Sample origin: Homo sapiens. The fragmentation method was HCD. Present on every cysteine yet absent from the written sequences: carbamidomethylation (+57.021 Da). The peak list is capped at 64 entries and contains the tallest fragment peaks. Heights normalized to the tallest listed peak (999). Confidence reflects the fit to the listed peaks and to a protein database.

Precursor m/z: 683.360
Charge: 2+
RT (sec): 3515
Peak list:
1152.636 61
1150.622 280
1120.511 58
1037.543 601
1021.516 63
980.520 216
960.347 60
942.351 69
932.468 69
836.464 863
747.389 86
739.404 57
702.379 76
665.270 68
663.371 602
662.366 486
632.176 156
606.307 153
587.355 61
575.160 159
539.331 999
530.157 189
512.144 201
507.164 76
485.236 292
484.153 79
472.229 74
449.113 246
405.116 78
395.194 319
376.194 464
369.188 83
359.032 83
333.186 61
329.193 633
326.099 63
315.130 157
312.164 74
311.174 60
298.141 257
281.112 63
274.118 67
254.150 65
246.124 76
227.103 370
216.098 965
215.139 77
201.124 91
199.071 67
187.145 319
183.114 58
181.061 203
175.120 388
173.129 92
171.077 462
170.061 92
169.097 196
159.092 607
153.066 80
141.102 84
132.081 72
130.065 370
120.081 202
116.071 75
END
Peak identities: 175.120 = y1 | 199.071 = b2-NH3 | 216.098 = b2 | 298.141 = internal PAE | 311.174 = b3-H2O | 312.164 = y3-NH3 | 329.193 = y3 | 395.194 = internal PAEP | 539.331 = y5 | 739.404 = y7 | 836.464 = y8 | 980.520 = y10 | 1150.622 = y12
Leading candidate: SQLGGSPAEPIPGR [secure]
Elemental formula: C58H96N18O20
Calculated mass: 1364.7048 Da
Intensity explained: 37%
Protein: Basal cell adhesion molecule (BCAM, P50895)
Order taken from the database: S1-Q2, L3-G4, G5-S6, A8-E9, P10-I11, P12-G13